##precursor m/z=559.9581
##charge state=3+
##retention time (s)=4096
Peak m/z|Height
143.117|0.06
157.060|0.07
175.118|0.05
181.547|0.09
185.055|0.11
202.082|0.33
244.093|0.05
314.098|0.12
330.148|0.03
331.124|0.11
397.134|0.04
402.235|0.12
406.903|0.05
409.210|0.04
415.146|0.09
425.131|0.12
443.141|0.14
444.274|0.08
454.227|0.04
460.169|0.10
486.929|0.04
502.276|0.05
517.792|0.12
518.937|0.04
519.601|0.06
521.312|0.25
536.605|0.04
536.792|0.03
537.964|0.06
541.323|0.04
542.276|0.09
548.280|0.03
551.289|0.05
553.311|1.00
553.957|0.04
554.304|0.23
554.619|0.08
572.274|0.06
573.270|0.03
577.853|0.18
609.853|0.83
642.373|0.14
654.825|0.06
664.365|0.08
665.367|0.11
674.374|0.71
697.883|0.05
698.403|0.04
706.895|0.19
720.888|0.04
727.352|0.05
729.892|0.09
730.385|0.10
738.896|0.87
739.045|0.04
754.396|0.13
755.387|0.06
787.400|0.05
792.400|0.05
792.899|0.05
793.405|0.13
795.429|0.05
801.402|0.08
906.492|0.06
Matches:
1. SNEEIAM(+15.99)ATVTALRR (confident, 99%)
Modified residues: oxidation on M7
Formula: C68H120N22O25S
Theoretical neutral mass: 1676.8516 Da
Precursor error: +0.5 ppm
Bonds covered: 7 of 14
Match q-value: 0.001
Observed mass: 1676.852 Da
Ion assignments: 175.118 is y1, 185.055 is b2-NH3, 202.082 is b2, 244.093 is int. NE, 314.098 is b3-NH3, 331.124 is b3, 443.141 is b4-NH3, 444.274 is y8^2, 460.169 is b4, 517.792 is y9^2, 521.312 is y10-CH4SO^2, 553.311 is y10^2, 553.957 is p-H2O^3, 577.853 is y11-CH4SO^2, 609.853 is y11^2, 642.373 is y12-CH4SO^2, 665.367 is y12-H2O^2, 674.374 is y12^2, 706.895 is y13-CH4SO^2, 729.892 is y13-H2O^2, 730.385 is y13-NH3^2, 738.896 is y13^2, 787.400 is y14-NH3^2

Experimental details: The sample was sourced from Mus musculus. Recorded for this sample: strain: immortalized bone-marrow-derived macrophages (iBMDM); material: cells; genotype: wild type; treatment: Pam3CSK4 priming then transfected Kdo2-lipid A (double stimulation); time: 6 h priming then 24 h transfection. Enzymatic digestion was performed using trypsin. Precursors were fragmented using HCD; instrument: LTQ Orbitrap Elite.